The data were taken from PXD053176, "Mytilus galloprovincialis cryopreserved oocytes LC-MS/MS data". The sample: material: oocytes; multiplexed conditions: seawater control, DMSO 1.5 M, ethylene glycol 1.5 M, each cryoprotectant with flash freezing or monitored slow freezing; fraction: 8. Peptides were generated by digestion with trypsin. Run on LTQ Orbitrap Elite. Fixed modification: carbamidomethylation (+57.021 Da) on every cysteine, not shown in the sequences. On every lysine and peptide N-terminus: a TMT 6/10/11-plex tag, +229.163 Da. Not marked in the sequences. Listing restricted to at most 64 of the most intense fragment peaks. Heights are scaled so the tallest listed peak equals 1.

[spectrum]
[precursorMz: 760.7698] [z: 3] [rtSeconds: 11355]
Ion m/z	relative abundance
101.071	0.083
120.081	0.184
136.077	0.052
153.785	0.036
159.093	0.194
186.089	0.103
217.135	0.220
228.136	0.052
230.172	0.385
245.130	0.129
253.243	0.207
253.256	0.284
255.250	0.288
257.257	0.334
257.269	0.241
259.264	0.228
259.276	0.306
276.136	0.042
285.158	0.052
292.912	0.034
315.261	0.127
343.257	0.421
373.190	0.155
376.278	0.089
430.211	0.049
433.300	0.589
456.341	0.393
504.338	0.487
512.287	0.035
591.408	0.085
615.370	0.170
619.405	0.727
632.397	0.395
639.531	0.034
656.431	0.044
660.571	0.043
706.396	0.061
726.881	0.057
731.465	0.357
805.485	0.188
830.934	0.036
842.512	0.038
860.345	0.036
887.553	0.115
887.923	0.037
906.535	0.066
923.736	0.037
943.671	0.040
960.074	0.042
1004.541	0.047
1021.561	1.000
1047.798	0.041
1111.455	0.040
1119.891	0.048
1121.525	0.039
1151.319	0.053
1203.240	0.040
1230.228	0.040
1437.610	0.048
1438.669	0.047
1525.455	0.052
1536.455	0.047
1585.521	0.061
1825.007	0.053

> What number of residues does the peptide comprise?
16 residues.

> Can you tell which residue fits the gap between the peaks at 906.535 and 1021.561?
The observed gap, 115.026, agrees with the residue mass of aspartate (D), 115.027.

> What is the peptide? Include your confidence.
ILYWTDPFQGVVQAGK (confidence 99%)

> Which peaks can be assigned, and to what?
mz,ion
376.278,y_1
433.300,y_2
504.338,y_3
632.397,y_4
731.465,y_5
887.553,y_7
343.257,b_1
456.341,b_2
619.405,b_3
805.485,b_4
906.535,b_5
1021.561,b_6
615.370,y_4-NH3
315.261,a_1
591.408,a_3
186.089,QG internal
217.135,PF-CO internal
228.136,VQ internal
245.130,PF internal
276.136,FQ internal
285.158,QGV internal
373.190,PFQ internal
430.211,PFQG internal
101.071,Imm-Q
120.081,Imm-F
136.077,Imm-Y
159.093,Imm-W
230.172,whole tag

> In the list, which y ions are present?
y1, y2, y3, y4, y5 and y7.

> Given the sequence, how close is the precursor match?
A theoretical m/z of 760.7646 puts the error at +6.8 ppm.

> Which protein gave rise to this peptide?
Low-density lipoprotein receptor-related protein 4 (MGAL_10B090227, A0A8B6H8C3), residues 630 to 645.

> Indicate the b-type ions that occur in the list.
b1, b2, b3, b4, b5 and b6.